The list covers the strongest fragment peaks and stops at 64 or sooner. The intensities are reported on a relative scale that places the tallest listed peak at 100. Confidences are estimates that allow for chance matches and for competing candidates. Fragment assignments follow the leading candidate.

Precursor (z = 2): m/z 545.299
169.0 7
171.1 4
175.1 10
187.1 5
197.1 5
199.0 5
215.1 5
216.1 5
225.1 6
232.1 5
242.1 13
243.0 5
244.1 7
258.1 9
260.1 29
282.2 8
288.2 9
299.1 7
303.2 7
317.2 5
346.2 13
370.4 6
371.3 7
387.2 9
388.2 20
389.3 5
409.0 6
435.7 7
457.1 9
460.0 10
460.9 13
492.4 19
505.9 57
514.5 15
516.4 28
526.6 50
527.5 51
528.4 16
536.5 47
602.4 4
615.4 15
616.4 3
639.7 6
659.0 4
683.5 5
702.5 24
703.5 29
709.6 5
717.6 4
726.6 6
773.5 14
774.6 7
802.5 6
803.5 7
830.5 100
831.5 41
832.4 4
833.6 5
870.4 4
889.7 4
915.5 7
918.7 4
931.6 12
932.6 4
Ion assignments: 175.1 [y1] | 232.1 [a2] | 242.1 [b2-H2O] | 260.1 [b2] | 288.2 [y2] | 299.1 [b3-H2O] | 317.2 [b3] | 387.2 [y3] | 388.2 [b4] | 389.3 [b4 isotope] | 516.4 [y4] | 536.5 [p-H2O^2] | 615.4 [y5] | 616.4 [y5 isotope] | 702.5 [y6] | 703.5 [b7] | 773.5 [y7] | 774.6 [y7 isotope] | 802.5 [b8] | 830.5 [y8] | 831.5 [y8 isotope] | 915.5 [b9] | 931.6 [y9] | 932.6 [y9 isotope]
Proposed peptide: (+57.02)-TTGASVEVLR
Match probability: 0.75
Lower-ranked matches: something else 0.25
Observed mass: 1088.583 Da

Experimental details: The biological material was derived from Populus tremula x Populus alba. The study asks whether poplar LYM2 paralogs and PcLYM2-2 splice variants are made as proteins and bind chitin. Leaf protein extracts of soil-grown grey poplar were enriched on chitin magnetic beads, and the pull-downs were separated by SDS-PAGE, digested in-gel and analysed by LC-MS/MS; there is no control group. Proteolysis: trypsin. Source instrument: LTQ Orbitrap Velos. Fragment masses are of low resolution, good to about 0.5 m/z.